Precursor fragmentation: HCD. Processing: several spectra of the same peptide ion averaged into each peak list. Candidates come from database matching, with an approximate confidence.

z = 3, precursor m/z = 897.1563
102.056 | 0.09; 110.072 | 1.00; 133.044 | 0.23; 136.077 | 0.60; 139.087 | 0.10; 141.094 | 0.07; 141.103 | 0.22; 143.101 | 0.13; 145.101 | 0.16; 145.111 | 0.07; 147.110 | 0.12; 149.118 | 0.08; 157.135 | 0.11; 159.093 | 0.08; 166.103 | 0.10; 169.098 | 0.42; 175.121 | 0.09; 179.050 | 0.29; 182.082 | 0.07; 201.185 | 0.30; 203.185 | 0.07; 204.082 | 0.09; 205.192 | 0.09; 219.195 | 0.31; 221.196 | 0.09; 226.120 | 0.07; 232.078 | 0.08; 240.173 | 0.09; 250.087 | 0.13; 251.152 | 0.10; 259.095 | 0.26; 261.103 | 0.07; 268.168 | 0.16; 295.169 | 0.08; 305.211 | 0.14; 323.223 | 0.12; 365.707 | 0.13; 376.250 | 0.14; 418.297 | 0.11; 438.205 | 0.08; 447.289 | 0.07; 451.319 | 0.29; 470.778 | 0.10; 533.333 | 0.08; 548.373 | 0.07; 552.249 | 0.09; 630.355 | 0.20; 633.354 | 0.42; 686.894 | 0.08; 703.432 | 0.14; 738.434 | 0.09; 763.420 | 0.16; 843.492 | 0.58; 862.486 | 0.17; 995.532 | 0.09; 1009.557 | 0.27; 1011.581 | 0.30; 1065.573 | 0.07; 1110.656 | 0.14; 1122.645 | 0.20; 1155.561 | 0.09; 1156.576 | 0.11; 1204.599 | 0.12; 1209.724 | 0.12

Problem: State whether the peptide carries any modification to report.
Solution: Yes. Present: an iTRAQ 8-plex tag on the N-terminus and an iTRAQ 8-plex tag on K18.

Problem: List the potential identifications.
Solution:
#1 [iTRAQ8plex]-TIEDVFIHLLSDTYSAEK[iTRAQ8plex]: secure, 99%

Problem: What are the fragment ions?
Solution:
mz,ion
102.06,immonium E
110.07,immonium H
136.08,immonium Y
305.21,whole tag
451.32,y1+
630.36,b8++
686.89,b9++
738.43,y4+
763.42,b4+
862.49,b5+
1009.56,b6+
1122.65,b7+
1204.60,y8+